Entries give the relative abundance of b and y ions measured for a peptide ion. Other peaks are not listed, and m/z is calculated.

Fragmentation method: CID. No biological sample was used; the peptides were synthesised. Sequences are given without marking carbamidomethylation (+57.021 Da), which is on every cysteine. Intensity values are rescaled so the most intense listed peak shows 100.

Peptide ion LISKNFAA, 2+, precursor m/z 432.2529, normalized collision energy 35
637.330|100[y6] 387.729|41[b7²⁺] 227.175|32[b2] 774.451|7[b7] 703.414|3[b6]
352.211|2[b6²⁺] 422.203|2[y4] 550.298|2[y5] 750.414|2[y7] 314.207|1[b3]
375.711|1[y7²⁺]

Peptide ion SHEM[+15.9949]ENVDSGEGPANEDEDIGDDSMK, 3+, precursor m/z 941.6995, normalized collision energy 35
796.823|100[y15²⁺] 652.261|82[y6] 768.312|58[y14²⁺] 1231.453|57[b11] 1086.419|51[b20²⁺]
843.330|41[b7] 1124.441|40[y10] 889.855|39[y17²⁺] 990.884|35[y19²⁺] 850.329|33[b16²⁺]
880.372|30[y8] 1253.484|27[y11] 958.357|25[b8] 1367.527|25[y12] 765.345|24[y7]
785.807|24[b15²⁺] 1029.877|24[b19²⁺] 1288.475|24[b12] 933.371|22[y18²⁺] 1009.414|21[y9]
1045.389|20[b9] 719.786|17[y13²⁺] 728.786|16[b14²⁺] 907.842|16[b17²⁺] 972.363|15[b18²⁺]
1368.530|14[y25²⁺] 861.344|13[y16²⁺] 1338.993|13[b25²⁺] 480.212|12[y4] 744.262|10[b6]
1102.411|10[b10] 1172.443|9[b22²⁺] 1535.617|9[y14] 595.239|8[y5] 684.267|8[y12²⁺]
1097.440|8[y21²⁺] 1273.473|8[b24²⁺] 1040.418|7[y20²⁺] 1229.957|7[b23²⁺] 1235.479|7[y23²⁺]
1456.564|7[b14] 616.230|6[b11²⁺] 644.741|6[b12²⁺] 1161.961|6[y22²⁺] 1592.638|6[y15]
630.219|5[b5] 1114.930|5[b21²⁺] 354.141|4[b3] 365.185|4[y3] 501.176|4[b4]
1438.564|4[y13] 627.246|3[y11²⁺] 693.267|3[b13²⁺] 372.634|2[b6²⁺] 383.176|2[y7²⁺]
440.689|2[y8²⁺] 551.709|2[b10²⁺] 1300.000|2[y24²⁺] 1385.527|2[b13] 422.169|1[b7²⁺]
562.724|1[y10²⁺]

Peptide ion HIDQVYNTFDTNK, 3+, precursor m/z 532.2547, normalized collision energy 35
593.304|100[b5] 486.233|56[b8²⁺] 378.687|35[b6²⁺] 624.299|31[y5] 494.236|29[b4]
839.389|27[y7] 477.230|23[y4] 725.346|19[y6] 756.367|19[b6] 501.730|18[y8²⁺]
551.264|16[y9²⁺] 420.198|12[y7²⁺] 297.156|11[b5²⁺] 870.410|11[b7] 435.709|9[b7²⁺]
363.177|6[y6²⁺] 362.203|5[y3] 559.767|5[b9²⁺] 1002.453|5[y8] 312.653|3[y5²⁺]
615.293|3[y10²⁺] 667.804|3[b11²⁺] 251.150|2[b2] 261.156|2[y2] 617.280|2[b10²⁺]
724.826|2[b12²⁺] 971.458|2[b8] 247.622|1[b4²⁺] 366.177|1[b3]